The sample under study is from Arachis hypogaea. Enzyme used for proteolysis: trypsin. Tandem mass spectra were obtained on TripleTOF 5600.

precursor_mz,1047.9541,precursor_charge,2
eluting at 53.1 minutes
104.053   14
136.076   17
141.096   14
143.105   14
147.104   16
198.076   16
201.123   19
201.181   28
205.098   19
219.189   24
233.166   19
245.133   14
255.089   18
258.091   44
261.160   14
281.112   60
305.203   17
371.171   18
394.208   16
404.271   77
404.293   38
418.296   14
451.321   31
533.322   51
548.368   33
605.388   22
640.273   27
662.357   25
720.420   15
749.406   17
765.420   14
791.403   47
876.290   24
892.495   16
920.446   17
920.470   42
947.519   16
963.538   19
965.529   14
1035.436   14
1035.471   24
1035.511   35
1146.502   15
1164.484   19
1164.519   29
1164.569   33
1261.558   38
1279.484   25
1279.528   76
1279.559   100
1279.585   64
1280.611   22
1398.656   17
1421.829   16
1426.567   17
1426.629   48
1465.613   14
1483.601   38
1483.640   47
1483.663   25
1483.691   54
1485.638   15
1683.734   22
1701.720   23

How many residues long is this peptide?
The peptide has 15 residues.

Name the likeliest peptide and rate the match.
(+304.21)-VEEEEDEDFGMSLFD - very strong

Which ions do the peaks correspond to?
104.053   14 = imm(M)
136.076   17 = ?
141.096   14 = ?
143.105   14 = ?
147.104   16 = ?
198.076   16 = ?
201.123   19 = ?
201.181   28 = ?
205.098   19 = ?
219.189   24 = ?
233.166   19 = ?
245.133   14 = ?
255.089   18 = ?
258.091   44 = ?
261.160   14 = ?
281.112   60 = y2
305.203   17 = ?
371.171   18 = ?
394.208   16 = ?
404.271   77 = ?
404.293   38 = ?
418.296   14 = ?
451.321   31 = ?
533.322   51 = b2
548.368   33 = ?
605.388   22 = ?
640.273   27 = ?
662.357   25 = b3
720.420   15 = ?
749.406   17 = ?
765.420   14 = ?
791.403   47 = b4
876.290   24 = ?
892.495   16 = ?
920.446   17 = b5
920.470   42 = ?
947.519   16 = ?
963.538   19 = ?
965.529   14 = ?
1035.436   14 = ?
1035.471   24 = b6
1035.511   35 = ?
1146.502   15 = b7-H2O
1164.484   19 = ?
1164.519   29 = b7
1164.569   33 = ?
1261.558   38 = b8-H2O
1279.484   25 = ?
1279.528   76 = ?
1279.559   100 = b8
1279.585   64 = ?
1280.611   22 = ?
1398.656   17 = ?
1421.829   16 = ?
1426.567   17 = ?
1426.629   48 = b9
1465.613   14 = b10-H2O
1483.601   38 = ?
1483.640   47 = b10
1483.663   25 = ?
1483.691   54 = ?
1485.638   15 = ?
1683.734   22 = ?
1701.720   23 = b12

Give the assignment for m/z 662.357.
The annotation at m/z 662.357 is b3, which stands for the first 3 residues (VEE), charge 1+.

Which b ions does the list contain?
b2, b3, b4, b5, b6, b7, b8, b9, b10 and b12.

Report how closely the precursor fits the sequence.
Calculated m/z: 1047.9538; error: +0.3 ppm.

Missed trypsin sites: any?
No missed sites.